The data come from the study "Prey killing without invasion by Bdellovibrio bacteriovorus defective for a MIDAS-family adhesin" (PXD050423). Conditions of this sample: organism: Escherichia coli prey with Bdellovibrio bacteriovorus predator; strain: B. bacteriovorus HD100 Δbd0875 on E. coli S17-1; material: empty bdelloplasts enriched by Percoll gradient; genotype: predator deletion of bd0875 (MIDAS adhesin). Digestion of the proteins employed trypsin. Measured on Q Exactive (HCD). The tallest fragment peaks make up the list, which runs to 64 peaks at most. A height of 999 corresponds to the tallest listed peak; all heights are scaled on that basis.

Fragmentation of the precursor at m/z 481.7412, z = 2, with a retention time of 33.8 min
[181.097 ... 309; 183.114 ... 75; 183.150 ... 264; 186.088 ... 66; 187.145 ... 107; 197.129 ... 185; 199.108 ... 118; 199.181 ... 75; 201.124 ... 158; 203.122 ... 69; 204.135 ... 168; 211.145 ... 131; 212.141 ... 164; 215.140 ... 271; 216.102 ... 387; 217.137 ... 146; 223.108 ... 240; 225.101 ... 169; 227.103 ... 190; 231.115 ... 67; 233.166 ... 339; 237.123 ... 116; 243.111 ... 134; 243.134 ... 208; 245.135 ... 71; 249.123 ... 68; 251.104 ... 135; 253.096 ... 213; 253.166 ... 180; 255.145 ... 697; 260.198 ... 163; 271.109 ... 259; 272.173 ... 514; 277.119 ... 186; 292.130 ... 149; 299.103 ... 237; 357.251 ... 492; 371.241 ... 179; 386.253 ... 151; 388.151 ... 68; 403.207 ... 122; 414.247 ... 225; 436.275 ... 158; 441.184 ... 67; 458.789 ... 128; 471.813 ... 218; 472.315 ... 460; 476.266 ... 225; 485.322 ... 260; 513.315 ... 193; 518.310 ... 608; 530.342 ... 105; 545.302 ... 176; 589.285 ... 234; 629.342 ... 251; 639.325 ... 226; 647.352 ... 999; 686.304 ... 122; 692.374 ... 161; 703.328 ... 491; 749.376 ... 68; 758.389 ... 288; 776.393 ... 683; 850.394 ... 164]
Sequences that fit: {"WEEFVPR": "99%"}
Formula: C46H63N11O12 | Calculated monoisotopic mass: 961.4658 Da | Mass error: +2.2 ppm | Cleavages seen: 5 of 6 | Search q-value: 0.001
Explained peaks:
- 272.173: y2+ +PR
- 371.241: y3+ +V
- 518.310: y4+ +F
- 647.352: y5+ +E
- 776.393: y6+ +E
- 255.145: y2-NH3+
- 629.342: y5-H2O+
- 758.389: y6-H2O+